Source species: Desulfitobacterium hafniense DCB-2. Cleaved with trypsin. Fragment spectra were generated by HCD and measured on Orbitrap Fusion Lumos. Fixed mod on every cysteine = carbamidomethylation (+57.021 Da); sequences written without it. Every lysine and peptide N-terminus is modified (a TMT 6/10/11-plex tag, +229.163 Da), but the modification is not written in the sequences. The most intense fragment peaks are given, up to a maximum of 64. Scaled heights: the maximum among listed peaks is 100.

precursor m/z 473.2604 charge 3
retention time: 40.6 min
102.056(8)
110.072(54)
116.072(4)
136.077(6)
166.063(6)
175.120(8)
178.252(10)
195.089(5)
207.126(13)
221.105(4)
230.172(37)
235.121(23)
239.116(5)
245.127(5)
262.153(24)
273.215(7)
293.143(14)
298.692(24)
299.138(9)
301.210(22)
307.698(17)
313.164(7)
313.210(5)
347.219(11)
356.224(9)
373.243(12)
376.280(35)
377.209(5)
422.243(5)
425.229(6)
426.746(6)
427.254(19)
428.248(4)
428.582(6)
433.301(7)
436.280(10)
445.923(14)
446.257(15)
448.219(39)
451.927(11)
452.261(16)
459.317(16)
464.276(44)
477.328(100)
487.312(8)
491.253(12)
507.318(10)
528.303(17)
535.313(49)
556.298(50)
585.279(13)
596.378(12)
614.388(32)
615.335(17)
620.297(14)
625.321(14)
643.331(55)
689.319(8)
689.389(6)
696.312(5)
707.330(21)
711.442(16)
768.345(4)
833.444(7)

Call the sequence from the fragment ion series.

The neutral mass calculated from the precursor m/z 473.2604 and charge 3+ is 1416.759 Da.

y series, read from the C-terminus, beginning at water plus a proton (19.018):
y1 376.280: +357.262 = K(+229.16)
y2 477.328: +101.048 = T
y3 614.388: +137.060 = H
y4 711.442: +97.054 = P
Subtract the last y ion from the whole peptide (MH+): 706.32 = a gap (residues unknown)

We read the b series from the N-terminus, starting from a proton (1.007):
b1 377.209: +376.202 = M(+15.99) with the terminal +229.16
b2 491.253: +114.044 = N
b3 620.297: +129.044 = E
b4 707.330: +87.033 = S

Peptide matched to the spectrum: M(ox)NESPHTK, computed mass 1416.744 Da.

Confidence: very strong, 99%
Fragment assignments: imm. E at 102.056; imm. H at 110.072; cleaved tag at 230.172; y3-H2O++ at 298.692; y3++ at 307.698; y4-H2O++ at 347.219; y4++ at 356.224; y1 at 376.280; b1 at 377.209; b2-CH4SO at 427.254; p-CH4SO+++ at 451.927; p-CH4SO+++ isotope at 452.261; y2-H2O at 459.317; y2 at 477.328; b2 at 491.253; b3-CH4SO at 556.298; y3-H2O at 596.378; y3 at 614.388; b3 at 620.297; b4-CH4SO at 643.331; b4-H2O at 689.319; b4 at 707.330; y4 at 711.442